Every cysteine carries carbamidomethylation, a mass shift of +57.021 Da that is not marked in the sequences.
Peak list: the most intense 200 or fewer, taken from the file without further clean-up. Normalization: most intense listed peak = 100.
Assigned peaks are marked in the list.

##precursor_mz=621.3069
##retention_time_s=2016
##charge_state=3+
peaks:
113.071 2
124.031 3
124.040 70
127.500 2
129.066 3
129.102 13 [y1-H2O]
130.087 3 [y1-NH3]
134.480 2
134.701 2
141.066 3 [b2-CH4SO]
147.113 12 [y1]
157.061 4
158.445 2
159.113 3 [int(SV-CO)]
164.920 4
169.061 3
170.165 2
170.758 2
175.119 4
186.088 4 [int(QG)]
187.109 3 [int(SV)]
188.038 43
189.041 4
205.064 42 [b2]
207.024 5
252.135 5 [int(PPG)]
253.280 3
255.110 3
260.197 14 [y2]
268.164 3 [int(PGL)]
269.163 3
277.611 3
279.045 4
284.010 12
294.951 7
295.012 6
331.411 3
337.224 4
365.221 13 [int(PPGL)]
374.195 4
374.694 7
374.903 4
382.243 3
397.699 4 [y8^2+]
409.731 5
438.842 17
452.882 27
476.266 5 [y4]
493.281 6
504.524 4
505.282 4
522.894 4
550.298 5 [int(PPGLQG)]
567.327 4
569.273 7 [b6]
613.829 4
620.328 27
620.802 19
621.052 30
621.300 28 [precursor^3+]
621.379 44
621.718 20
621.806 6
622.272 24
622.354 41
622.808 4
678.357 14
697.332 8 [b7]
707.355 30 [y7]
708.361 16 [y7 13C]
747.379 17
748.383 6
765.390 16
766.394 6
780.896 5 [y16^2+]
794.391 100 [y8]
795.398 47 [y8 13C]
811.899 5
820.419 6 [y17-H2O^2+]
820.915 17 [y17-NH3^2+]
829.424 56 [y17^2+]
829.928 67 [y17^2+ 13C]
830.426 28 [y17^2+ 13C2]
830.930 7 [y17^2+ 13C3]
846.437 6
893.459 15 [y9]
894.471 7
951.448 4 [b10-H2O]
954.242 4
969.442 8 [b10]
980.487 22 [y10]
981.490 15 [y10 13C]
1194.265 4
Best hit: GM[Oxidation]PPGLQGQSVSSGSSEIK - firm
Precursor mass error: +5.4 ppm; Bonds covered: 11 of 18; Protein: Transcription factor 4 (TCF4, P15884); Neutral mass: 1860.899 Da

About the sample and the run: The specimen is from Homo sapiens. Enzymatic digestion was performed using trypsin. Spectra were acquired by HCD fragmentation.